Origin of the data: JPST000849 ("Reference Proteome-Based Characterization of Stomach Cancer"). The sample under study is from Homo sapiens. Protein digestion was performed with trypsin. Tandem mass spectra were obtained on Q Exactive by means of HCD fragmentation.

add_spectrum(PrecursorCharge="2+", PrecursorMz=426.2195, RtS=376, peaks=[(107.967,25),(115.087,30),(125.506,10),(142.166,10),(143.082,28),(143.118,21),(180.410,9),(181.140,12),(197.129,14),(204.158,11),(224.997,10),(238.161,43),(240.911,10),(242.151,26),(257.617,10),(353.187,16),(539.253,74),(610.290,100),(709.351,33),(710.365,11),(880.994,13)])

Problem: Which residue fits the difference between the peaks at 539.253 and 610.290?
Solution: Subtraction gives 71.037, which matches the residue mass of alanine (A) (71.037).

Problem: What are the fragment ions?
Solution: y1 = 181.140; y2 = 238.161; y3 = 353.187; y5 = 539.253; y6 = 610.290; y7 = 709.351; b2 = 143.082; b3 = 242.151; a2 = 115.087

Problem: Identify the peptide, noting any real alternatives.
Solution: AAVAGEDGR(+6)
ID confidence: secure

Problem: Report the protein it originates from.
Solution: Heterogeneous nuclear ribonucleoprotein C-like 1 (HNRNPCL1, O60812), residues 65 to 73 (not unique: other genes encoding it, 3).